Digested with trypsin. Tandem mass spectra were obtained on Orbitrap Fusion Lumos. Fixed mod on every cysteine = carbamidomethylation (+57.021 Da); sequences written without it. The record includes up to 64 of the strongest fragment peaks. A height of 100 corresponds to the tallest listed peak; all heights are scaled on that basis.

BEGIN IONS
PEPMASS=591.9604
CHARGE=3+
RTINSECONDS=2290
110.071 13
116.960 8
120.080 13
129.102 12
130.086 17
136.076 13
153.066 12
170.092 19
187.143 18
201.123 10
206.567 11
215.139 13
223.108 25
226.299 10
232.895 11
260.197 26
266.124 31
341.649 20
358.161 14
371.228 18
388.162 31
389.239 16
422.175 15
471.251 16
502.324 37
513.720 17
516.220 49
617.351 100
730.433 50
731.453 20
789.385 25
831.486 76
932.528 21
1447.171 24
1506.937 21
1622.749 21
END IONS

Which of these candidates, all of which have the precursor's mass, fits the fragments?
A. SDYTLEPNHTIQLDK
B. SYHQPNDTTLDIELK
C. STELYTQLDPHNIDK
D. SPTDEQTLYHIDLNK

Option B. The number of matched b and y ions is 0 for A, 9 for B, 0 for C and 0 for D.

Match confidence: near certain, 99%
Fragment assignments:
110.071  imm. H
129.102  y1-H2O
130.086  y1-NH3
136.076  imm. Y
187.143  int TL-CO
215.139  int TL
223.108  a2
260.197  y2
266.124  int HQ
358.161  int DIE
371.228  y3-H2O
388.162  b3
389.239  y3
502.324  y4
513.720  b9-H2O^2
516.220  b4
617.351  y5
730.433  y6
831.486  y7
932.528  y8